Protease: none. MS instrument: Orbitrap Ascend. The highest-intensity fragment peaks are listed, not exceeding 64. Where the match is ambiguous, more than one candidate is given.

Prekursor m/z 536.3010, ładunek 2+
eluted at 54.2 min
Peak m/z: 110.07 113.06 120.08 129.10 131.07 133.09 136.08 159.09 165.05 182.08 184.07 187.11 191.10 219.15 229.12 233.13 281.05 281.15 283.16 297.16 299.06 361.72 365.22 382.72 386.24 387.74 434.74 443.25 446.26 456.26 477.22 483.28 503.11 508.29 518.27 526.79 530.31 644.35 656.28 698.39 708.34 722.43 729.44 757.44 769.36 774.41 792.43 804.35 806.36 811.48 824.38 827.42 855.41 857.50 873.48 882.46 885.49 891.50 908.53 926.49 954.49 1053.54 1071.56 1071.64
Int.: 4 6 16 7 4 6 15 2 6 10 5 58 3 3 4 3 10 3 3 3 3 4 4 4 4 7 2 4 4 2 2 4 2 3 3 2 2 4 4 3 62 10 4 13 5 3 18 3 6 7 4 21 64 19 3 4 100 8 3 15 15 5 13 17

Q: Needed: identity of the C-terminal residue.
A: A, alanine.

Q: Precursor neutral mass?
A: 1070.587 Da, i.e. (m/z − 1.00728) × 2.

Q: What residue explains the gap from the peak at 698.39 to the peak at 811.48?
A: The match is leucine or isoleucine (L/I): gap 113.09, residue mass 113.08.

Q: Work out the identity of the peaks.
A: 187.11 y2 | 698.39 y6 | 811.48 y7 | 908.53 y8 | 530.31 b4 | 644.35 b5 | 757.44 b6 | 885.49 b7 | 443.25 b7++ | 891.50 y8-NH3 | 446.26 y8-NH3++ | 434.74 b7-NH3++ | 233.13 a2 | 729.44 a6 | 857.50 a7 | 722.43 internal-PLRNLQ | 136.08 immonium Y

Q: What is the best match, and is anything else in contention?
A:
#1 YPLRNLQPA (near certain, 99%)

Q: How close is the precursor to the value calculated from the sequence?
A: That is an error of +0.2 ppm, since the calculated m/z is 536.3009.